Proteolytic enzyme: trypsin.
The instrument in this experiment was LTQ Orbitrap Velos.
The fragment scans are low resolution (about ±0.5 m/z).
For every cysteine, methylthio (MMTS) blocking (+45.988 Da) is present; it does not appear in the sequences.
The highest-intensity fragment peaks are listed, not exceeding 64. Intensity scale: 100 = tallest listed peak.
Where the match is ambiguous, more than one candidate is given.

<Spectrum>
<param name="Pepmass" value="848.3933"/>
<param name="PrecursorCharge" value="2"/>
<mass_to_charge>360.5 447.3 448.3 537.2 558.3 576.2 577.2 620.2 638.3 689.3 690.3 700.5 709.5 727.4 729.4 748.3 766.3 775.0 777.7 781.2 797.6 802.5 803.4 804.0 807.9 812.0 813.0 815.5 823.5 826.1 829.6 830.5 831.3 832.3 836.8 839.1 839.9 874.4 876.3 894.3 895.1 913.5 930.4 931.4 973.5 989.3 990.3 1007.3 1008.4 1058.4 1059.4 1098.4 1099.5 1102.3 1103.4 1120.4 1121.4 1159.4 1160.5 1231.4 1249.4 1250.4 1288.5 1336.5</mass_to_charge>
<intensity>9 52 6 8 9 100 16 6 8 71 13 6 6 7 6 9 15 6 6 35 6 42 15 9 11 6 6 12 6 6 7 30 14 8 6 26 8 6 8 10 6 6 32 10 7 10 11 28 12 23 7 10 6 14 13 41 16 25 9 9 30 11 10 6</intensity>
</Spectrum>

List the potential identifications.
1. YDEETQQLIESANR (prob. 99%)

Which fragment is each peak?
m/z 447.3: y4
m/z 576.2: y5
m/z 689.3: y6
m/z 802.5: y7
m/z 930.4: y8
m/z 1058.4: y9
m/z 1159.4: y10
m/z 1288.5: y11
m/z 709.5: y12(2+)
m/z 537.2: b4
m/z 638.3: b5
m/z 766.3: b6
m/z 894.3: b7
m/z 1007.3: b8
m/z 1120.4: b9
m/z 1249.4: b10
m/z 1336.5: b11
m/z 558.3: y5-18
m/z 913.5: y8-17
m/z 620.2: b5-18
m/z 748.3: b6-18
m/z 876.3: b7-18
m/z 989.3: b8-18
m/z 990.3: b8-17
m/z 1102.3: b9-18
m/z 1231.4: b10-18
m/z 839.1: prec-18(2+)
m/z 448.3: y4 iso1
m/z 577.2: y5 iso1
m/z 690.3: y6 iso1
m/z 803.4: y7 iso1
m/z 895.1: b7 iso1
m/z 931.4: y8 iso1
m/z 1008.4: b8 iso1
m/z 1059.4: y9 iso1
m/z 1121.4: b9 iso1
m/z 1160.5: y10 iso1
m/z 1250.4: b10 iso1

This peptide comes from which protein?
Glucosidase 2 subunit beta (BEMITA_LOCUS9244, A0A9P0AF82), residues 362 to 375.

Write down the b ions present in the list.
b4, b5, b6, b7, b8, b9, b10 and b11.

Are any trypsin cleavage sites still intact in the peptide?
Zero.